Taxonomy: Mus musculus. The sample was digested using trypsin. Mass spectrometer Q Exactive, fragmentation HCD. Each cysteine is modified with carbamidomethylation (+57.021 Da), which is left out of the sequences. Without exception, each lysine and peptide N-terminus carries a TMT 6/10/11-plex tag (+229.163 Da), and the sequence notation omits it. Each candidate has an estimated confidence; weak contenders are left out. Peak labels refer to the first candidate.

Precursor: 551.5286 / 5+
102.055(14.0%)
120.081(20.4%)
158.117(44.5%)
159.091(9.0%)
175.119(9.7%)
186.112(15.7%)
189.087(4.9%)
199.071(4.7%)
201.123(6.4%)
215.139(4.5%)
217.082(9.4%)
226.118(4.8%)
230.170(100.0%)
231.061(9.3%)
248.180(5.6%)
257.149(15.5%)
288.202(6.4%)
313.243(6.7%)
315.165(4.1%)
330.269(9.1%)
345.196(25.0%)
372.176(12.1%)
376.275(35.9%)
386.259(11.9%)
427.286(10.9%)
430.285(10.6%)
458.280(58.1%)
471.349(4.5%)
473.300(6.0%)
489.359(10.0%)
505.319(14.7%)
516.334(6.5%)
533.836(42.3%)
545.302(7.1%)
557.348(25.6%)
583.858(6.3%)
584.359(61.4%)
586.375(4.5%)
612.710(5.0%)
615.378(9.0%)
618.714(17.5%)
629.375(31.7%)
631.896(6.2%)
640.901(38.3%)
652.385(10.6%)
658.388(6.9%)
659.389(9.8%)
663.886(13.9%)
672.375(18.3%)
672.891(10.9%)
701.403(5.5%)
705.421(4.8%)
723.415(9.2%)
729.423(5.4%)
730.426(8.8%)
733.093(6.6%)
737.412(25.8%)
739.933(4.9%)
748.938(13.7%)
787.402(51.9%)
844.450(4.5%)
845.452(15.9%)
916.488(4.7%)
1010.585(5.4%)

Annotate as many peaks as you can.
y1+ +K: 376.28
y2+ +E: 505.32
y3+ +F: 652.39
y5++ +GK: 533.84
y6++ +T: 584.36
y7++ +L: 640.90
y8++ +E: 705.42
y9++ +S: 748.94
y10+++ +K: 618.71
y13+++ +DDL: 733.09
b1+ +D: 345.20
b2+ +L: 458.28
b3+ +V: 557.35
b4+ +D: 672.38
b5+ +D: 787.40
b7++ +LK: 629.38
b8++ +S: 672.89
b9++ +E: 737.41
y7-H2O++: 631.90
y9-H2O++: 739.93
b8-H2O++: 663.89
a2+: 430.29
internal SE-CO: 189.09
internal SE-H2O: 199.07
internal LT: 215.14
internal SE: 217.08
internal DD: 231.06
internal LK: 471.35
internal TGK: 516.33
internal DLK: 586.38
internal DDLK: 701.40
immonium E: 102.06
immonium F: 120.08
tag ion: 230.17

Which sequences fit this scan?
DLVDDLKSELTGKFEK (confidence 0.99)

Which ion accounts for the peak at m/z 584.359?
Ion y6++ is the peak at m/z 584.359: the last 6 residues (TGKFEK), charge 2+.

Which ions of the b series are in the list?
b1, b2, b3, b4, b5, b7, b8 and b9.